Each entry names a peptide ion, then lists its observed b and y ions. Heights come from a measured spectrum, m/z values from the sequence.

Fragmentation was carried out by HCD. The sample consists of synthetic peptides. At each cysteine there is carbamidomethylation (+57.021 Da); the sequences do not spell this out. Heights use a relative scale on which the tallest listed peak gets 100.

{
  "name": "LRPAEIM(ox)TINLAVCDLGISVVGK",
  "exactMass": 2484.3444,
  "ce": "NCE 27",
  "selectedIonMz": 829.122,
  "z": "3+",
  "peak_mz": [147.113, 204.134, 270.192, 303.203, 402.271, 414.226, 464.750, 489.303, 521.292, 524.279, 567.325, 573.813, 578.313, 602.387, 634.855, 659.409, 665.874, 670.374, 680.409, 719.908, 722.895, 799.923, 827.444, 857.437, 887.520, 913.979, 928.492, 942.490, 999.032, 1041.576, 1042.548, 1047.550, 1108.587, 1146.619, 1155.619, 1217.656, 1268.703, 1330.740, 1339.740, 1438.809, 1444.783],
  "int": [8, 33, 16, 23, 7, 10, 16, 32, 15, 16, 11, 13, 47, 11, 100, 47, 5, 54, 13, 18, 6, 6, 16, 12, 33, 6, 18, 9, 11, 28, 13, 97, 14, 70, 15, 52, 9, 11, 20, 10, 25],
  "assignment": ["y(1)", "y(2)", "b(2)", "y(3)", "y(4)", "b(7)(2+)", "b(8)(2+)", "y(5)", "b(9)(2+)", "y(10)(2+)", "b(5)", "y(11)(2+)", "b(10)(2+)", "y(6)", "b(11)(2+)", "y(7)", "y(13)(2+)", "b(12)(2+)", "b(6)", "b(13)(2+)", "y(14)(2+)", "b(14)(2+)", "b(7)", "b(15)(2+)", "y(9)", "b(16)(2+)", "b(8)", "b(17)(2+)", "b(18)(2+)", "b(9)", "b(19)(2+)", "y(10)", "y(21)(2+)", "y(11)", "b(10)", "y(12)", "b(11)", "y(13)", "b(12)", "b(13)", "y(14)"]
}

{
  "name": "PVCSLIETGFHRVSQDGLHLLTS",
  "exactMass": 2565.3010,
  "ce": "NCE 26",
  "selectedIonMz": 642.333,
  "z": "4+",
  "peak_mz": [106.050, 197.128, 207.098, 557.275, 589.976, 670.359, 712.021, 731.892, 740.430, 749.716, 787.411, 790.734, 799.402, 833.937, 884.460, 948.982, 957.471, 1005.524],
  "int": [12, 33, 38, 30, 16, 30, 100, 13, 13, 50, 36, 45, 20, 28, 47, 31, 10, 11],
  "assignment": ["y(1)", "b(2)", "y(2)", "b(5)", "y(16)(3+)", "b(6)", "b(19)(3+)", "y(13)(2+)", "y(7)", "b(20)(3+)", "b(21)(3+)", "y(21)(3+)", "b(7)", "y(15)(2+)", "y(16)(2+)", "y(17)(2+)", "b(9)", "y(18)(2+)"]
}

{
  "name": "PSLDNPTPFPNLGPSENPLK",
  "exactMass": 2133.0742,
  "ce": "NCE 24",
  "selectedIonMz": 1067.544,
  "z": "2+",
  "peak_mz": [147.113, 185.092, 298.176, 357.250, 413.203, 471.293, 527.246, 583.314, 600.335, 624.299, 705.375, 725.346, 784.420, 804.425, 841.441, 861.446, 918.960, 954.525, 969.468, 975.502, 1165.621, 1180.563, 1293.647, 1312.690, 1350.669, 1409.742, 1510.790, 1607.843, 1663.796, 1721.886, 1777.839],
  "int": [9, 6, 5, 38, 47, 23, 63, 2, 5, 10, 8, 63, 19, 17, 49, 27, 3, 13, 41, 6, 82, 6, 14, 8, 7, 100, 11, 44, 5, 8, 5],
  "assignment": ["y(1)", "b(2)", "b(3)", "y(3)", "b(4)", "y(4)", "b(5)", "y(11)(2+)", "y(5)", "b(6)", "y(13)(2+)", "b(7)", "y(7)", "y(15)(2+)", "y(8)", "y(16)(2+)", "y(17)(2+)", "y(9)", "b(9)", "y(18)(2+)", "y(11)", "b(11)", "b(12)", "y(12)", "b(13)", "y(13)", "y(14)", "y(15)", "b(16)", "y(16)", "b(17)"]
}